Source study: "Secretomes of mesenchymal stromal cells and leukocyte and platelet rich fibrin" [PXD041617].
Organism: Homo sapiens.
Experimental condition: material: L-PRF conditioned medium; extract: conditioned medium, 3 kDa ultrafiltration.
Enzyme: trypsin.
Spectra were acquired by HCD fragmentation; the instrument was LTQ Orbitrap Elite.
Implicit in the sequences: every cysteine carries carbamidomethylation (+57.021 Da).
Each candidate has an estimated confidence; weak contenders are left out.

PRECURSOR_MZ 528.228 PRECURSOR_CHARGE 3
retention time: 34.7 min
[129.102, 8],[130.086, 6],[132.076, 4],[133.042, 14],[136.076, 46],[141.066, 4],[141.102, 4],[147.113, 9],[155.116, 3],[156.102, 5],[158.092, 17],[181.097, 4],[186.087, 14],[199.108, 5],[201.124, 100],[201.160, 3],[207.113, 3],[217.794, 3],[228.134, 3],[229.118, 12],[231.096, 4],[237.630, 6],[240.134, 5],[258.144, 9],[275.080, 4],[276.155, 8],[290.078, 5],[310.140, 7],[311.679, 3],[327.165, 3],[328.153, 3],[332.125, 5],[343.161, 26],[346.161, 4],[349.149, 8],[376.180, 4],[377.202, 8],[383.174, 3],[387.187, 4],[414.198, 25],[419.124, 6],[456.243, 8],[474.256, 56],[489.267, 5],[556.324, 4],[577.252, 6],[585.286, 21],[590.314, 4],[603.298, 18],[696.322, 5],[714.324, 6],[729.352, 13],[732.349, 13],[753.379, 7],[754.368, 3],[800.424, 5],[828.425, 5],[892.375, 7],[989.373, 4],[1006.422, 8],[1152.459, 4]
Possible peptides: {"DINAYNCEEPTEK": "99%"}
Modified residues: only the fixed ones
Formula: C65H99N17O27S
Calculated monoisotopic mass: 1581.6617 Da
Share of listed intensity explained: 79%
Source protein: Peroxiredoxin-6 (PRDX6, P30041)
Position in protein: 85-97
Peaks accounted for:
147.11	y1 +K
276.16	y2 +E
377.20	y3 +T
474.26	y4 +P
237.63	y4^2
603.30	y5 +E
892.38	y7 +CE
1006.42	y8 +N
229.12	b2 +DI
343.16	b3 +N
414.20	b4 +A
129.10	y1-H2O
130.09	y1-NH3
258.14	y2-H2O
456.24	y4-H2O
585.29	y5-H2O
714.32	y6-H2O
1152.46	y9-NH3
201.12	a2
158.09	internal-NA-CO
181.10	internal-PT-H2O
186.09	internal-NA
199.11	internal-PT
228.13	internal-IN
231.10	internal-TE
275.08	internal-NC
290.08	internal-CE
310.14	internal-EPT-H2O
328.15	internal-EPT
349.15	internal-NAY
419.12	internal-CEE
133.04	C(cam) immonium
136.08	Y immonium